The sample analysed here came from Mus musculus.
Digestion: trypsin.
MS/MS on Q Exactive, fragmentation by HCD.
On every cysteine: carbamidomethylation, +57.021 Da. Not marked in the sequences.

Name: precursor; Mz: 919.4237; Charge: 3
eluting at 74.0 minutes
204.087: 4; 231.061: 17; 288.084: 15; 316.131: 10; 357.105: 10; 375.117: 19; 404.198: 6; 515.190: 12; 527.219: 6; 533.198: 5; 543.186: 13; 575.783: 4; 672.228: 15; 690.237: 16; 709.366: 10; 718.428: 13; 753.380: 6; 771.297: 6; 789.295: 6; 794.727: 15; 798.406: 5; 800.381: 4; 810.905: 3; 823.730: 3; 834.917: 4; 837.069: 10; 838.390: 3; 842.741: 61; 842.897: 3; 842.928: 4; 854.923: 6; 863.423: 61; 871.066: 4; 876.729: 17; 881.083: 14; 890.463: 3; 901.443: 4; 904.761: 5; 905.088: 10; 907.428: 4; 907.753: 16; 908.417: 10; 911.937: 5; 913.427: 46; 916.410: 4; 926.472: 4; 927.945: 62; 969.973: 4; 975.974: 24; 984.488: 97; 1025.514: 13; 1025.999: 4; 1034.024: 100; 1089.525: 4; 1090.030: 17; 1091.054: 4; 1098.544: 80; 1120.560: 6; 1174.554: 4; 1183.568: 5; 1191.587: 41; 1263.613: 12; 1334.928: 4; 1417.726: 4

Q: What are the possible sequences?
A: DDGSWEVIEGYRAQHSQHRTPCK, 99%

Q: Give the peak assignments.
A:
* 404.198 = y3
* 798.406 = y6
* 926.472 = y7
* 575.783 = y9++
* 753.380 = y12++
* 834.917 = y13++
* 863.423 = y14++
* 927.945 = y15++
* 984.488 = y16++
* 1034.024 = y17++
* 1098.544 = y18++
* 1191.587 = y19++
* 823.730 = y20+++
* 1263.613 = y21++
* 842.741 = y21+++
* 881.083 = y22+++
* 231.061 = b2
* 288.084 = b3
* 375.117 = b4
* 690.237 = b6
* 975.974 = y16-NH3++
* 1025.514 = y17-NH3++
* 1090.030 = y18-NH3++
* 357.105 = b4-H2O
* 543.186 = b5-H2O
* 672.228 = b6-H2O
* 771.297 = b7-H2O
* 913.427 = precursor-H2O+++
* 316.131 = int WE